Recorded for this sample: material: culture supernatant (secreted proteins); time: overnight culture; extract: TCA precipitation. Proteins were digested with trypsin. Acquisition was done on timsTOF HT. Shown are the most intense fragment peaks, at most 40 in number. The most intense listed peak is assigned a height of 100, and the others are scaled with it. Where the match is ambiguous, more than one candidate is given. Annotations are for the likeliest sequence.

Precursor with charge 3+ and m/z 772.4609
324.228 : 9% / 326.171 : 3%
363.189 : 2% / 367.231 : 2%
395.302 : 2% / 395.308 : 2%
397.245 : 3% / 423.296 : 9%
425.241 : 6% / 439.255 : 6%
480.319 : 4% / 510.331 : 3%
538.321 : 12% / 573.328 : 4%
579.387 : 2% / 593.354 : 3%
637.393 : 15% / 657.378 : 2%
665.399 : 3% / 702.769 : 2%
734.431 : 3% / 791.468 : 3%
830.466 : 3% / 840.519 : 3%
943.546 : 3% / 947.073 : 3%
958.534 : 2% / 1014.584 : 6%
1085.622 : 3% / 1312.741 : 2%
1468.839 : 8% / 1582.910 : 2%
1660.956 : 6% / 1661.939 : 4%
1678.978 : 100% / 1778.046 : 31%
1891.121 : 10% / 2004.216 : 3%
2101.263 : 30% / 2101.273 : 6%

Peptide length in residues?
Length: 22 residues.

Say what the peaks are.
363.189 y3 +SEK | 573.328 y5 +PI | 830.466 y7 +EK | 943.546 y8 +I | 1014.584 y9 +A | 1085.622 y10 +A | 1312.741 y12 +LN | 1468.839 y14 +GV | 791.468 y15^2 +I | 1678.978 y16 +P | 1778.046 y17 +V | 1891.121 y18 +L | 2004.216 y19 +L | 2101.263 y20 +P | 425.241 b4 | 538.321 b5 +L | 637.393 b6 +V | 1660.956 y16-18 | 1661.939 y16-17 | 397.245 a4 | 510.331 a5 | 324.228 PLL internal | 326.171 DPL internal | 423.296 PLLV internal | 439.255 DPLL internal | 480.319 PIGVL internal

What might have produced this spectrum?
1. VDPLLVPIGVLNAAIEKPISEK (very high, 99%)

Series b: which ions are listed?
b4, b5 and b6.

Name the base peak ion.
What appears at m/z 1678.978 is y16, namely the last 16 residues (PIGVLNAAIEKPISEK), charge 1+.

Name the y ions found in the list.
y3, y5, y7, y8, y9, y10, y12, y14, y15, y16, y17, y18, y19 and y20.

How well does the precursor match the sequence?
The calculated m/z comes out at 772.4577, for an error of +4.2 ppm.